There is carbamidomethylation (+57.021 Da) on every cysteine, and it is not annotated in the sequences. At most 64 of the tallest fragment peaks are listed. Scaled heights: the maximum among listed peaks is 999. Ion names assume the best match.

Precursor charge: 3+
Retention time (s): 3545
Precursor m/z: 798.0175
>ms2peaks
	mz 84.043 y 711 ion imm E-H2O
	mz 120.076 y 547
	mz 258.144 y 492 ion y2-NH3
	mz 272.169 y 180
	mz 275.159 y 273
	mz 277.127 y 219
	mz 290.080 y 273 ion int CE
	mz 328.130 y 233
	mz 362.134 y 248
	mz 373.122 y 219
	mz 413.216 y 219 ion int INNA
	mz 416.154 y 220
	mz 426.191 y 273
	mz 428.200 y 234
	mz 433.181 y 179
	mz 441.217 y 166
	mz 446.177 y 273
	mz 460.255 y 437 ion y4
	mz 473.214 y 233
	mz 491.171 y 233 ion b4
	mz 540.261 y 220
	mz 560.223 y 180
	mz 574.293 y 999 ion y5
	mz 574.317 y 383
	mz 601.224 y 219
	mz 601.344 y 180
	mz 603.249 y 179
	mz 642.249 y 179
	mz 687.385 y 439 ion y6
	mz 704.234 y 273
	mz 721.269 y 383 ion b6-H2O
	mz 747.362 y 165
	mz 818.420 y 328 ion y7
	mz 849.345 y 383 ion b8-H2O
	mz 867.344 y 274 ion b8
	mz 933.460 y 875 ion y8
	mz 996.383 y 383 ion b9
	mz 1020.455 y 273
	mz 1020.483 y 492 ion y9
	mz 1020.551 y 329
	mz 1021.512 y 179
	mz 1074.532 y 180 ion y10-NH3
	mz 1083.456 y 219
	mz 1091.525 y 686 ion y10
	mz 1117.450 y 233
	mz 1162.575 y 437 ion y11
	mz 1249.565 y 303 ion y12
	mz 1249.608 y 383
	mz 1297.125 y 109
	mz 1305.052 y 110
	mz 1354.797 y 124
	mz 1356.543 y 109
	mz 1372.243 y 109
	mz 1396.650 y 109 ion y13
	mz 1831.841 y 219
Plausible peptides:
1. NSCETFGAEFSAASDMINNAQK (50%)
2. NSCETFGAEFSAASDMLNNAQK (50%)
Mass alone cannot separate the I and L versions.
Precursor neutral mass: 2391.031 Da

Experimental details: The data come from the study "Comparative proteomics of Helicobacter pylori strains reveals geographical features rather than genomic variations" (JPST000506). Proteins were digested with trypsin.